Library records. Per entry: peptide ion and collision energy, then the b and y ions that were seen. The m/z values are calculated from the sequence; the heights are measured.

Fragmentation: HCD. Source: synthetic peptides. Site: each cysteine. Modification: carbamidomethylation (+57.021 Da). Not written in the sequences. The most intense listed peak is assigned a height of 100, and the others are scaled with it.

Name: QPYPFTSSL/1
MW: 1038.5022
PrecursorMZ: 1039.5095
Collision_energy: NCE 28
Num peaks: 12
219.134 4 y2
226.119 6 b2
389.182 23 b3
407.214 6 y4
486.235 3 b4
554.282 3 y5
651.335 100 y6
734.351 3 b6
814.398 33 y7
821.383 2 b7
908.415 8 b8
911.451 7 y8

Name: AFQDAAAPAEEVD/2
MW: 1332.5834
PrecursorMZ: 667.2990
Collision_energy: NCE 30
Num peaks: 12
134.045 19 y1
219.113 13 b2
233.113 50 y2
347.171 11 b3
462.198 17 b4
533.235 21 b5
604.273 39 b6
659.288 100 y6
675.310 68 b7
730.325 34 y7
843.400 10 b9
972.442 11 b10

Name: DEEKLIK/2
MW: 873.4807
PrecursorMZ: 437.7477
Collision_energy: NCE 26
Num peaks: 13
147.113 100 y1
245.077 40 b2
260.197 25 y2
315.713 11 y5++
373.281 9 y3
374.119 14 b3
380.234 59 y6++
501.376 23 y4
502.214 17 b4
615.298 38 b5
630.419 77 y5
728.383 43 b6
759.461 21 y6

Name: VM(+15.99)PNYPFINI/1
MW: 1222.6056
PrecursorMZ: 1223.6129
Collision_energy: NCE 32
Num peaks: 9
246.145 19 y2
247.111 31 b2
359.229 20 y3
458.207 18 b4
603.350 100 y5
621.270 33 b5
718.323 7 b6
766.413 34 y6
977.509 27 y8

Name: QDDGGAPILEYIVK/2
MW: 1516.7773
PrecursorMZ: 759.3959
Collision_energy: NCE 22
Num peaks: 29
147.113 7 y1
244.093 13 b2
246.181 7 y2
359.120 6 b3
359.265 4 y3
416.141 5 b4
473.163 4 b5
487.800 17 y8++
522.329 9 y4
523.318 4 y9++
544.200 24 b6
580.340 1 y11++
637.853 1 y12++
641.253 1 b7
651.371 8 y5
695.367 1 y13++
754.337 3 b8
764.455 14 y6
867.421 2 b9
877.539 2 y7
974.592 100 y8
996.463 2 b10
1045.629 6 y9
1102.651 5 y10
1159.672 6 y11
1272.611 1 b12
1274.699 11 y12
1371.679 2 b13
1389.726 3 y13

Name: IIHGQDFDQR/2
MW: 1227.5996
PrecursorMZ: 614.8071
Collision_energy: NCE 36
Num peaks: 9
175.119 14 y1
303.178 100 y2
364.234 15 b3
501.723 49 y8++
565.273 13 y4
680.300 9 y5
808.358 13 y6
865.380 77 y7
1002.439 23 y8

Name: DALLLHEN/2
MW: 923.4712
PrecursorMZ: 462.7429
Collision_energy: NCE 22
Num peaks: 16
133.061 7 y1
187.071 58 b2
262.103 3 y2
300.155 68 b3
313.169 2 y5++
369.711 49 y6++
399.162 31 y3
405.229 3 y7++
413.239 20 b4
512.246 83 y4
526.324 3 b5
625.330 100 y5
663.382 3 b6
738.414 63 y6
792.425 4 b7
809.452 1 y7

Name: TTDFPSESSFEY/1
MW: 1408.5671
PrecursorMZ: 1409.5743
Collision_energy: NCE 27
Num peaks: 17
203.103 2 b2
311.124 1 y2
318.130 10 b3
458.192 2 y3
465.198 12 b4
562.251 6 b5
632.256 2 y5
649.283 5 b6
761.299 2 y6
778.325 14 b7
865.357 15 b8
945.384 100 y8
952.389 12 b9
1092.452 19 y9
1099.458 10 b10
1207.479 2 y10
1228.500 17 b11

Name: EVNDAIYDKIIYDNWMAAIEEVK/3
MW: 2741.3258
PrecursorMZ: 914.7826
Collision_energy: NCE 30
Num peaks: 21
147.113 20 y1
229.118 23 b2
246.181 24 y2
375.224 13 y3
504.266 28 y4
529.225 33 b5
617.350 42 y5
642.309 16 b6
688.388 41 y6
759.425 100 y7
890.465 89 y8
1051.019 11 y17++
1076.544 23 y9
1143.080 10 y19++
1161.579 28 b10
1190.587 18 y10
1257.615 22 y21++
1274.663 14 b11
1305.614 21 y11
1468.678 33 y12
1581.762 12 y13

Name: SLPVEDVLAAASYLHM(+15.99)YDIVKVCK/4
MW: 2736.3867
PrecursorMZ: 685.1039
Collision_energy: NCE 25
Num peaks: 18
136.075 5 Imm-Y
201.123 30 b2
298.176 3 b3
628.983 3 y16+++
654.826 14 y10++
666.678 12 y17+++
738.043 5 y19+++
781.057 13 y20+++
792.899 9 y12++
814.080 4 y21+++
836.415 11 y13++
846.431 100 y22+++
871.934 12 y14++
907.452 18 y15++
942.971 16 y16++
999.513 14 y17++
1171.082 6 y20++
1171.585 11 y9

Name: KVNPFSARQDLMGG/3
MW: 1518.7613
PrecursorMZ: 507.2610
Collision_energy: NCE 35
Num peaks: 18
133.061 89 y2
228.171 6 b2
264.101 8 y3
293.671 1 b5++
337.187 1 b6++
342.214 12 b3
439.266 5 b4
450.756 2 b8++
514.785 2 b9++
572.299 100 b10++
586.335 1 b5
628.841 54 b11++
673.367 1 b6
694.361 12 b12++
847.409 1 y8
934.441 2 y9
1143.591 2 b10
1256.675 1 b11

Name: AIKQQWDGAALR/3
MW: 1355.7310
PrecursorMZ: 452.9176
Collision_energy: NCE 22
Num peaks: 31
175.119 2 y1
180.124 1 y3++
185.128 15 b2
215.642 1 y4++
244.153 1 y5++
285.174 1 b5++
288.203 3 y2
301.666 2 y6++
313.223 1 b3
359.240 13 y3
378.214 6 b6++
394.706 3 y7++
430.277 6 y4
435.727 10 b7++
441.282 2 b4
458.735 1 y8++
464.238 2 b8++
487.299 46 y5
499.756 1 b9++
522.765 2 y9++
535.275 1 b10++
569.341 12 b5
586.812 100 y10++
602.326 36 y6
643.354 8 y11++
755.420 1 b6
788.405 5 y7
870.447 1 b7
916.464 1 y8
927.468 1 b8
1044.522 1 y9

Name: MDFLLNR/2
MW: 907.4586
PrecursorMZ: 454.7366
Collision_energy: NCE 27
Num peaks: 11
175.119 6 y1
247.075 54 b2
258.169 1 y4++
289.162 14 y2
331.703 5 y5++
394.143 23 b3
402.246 67 y3
507.227 2 b4
515.330 53 y4
662.398 100 y5
777.425 85 y6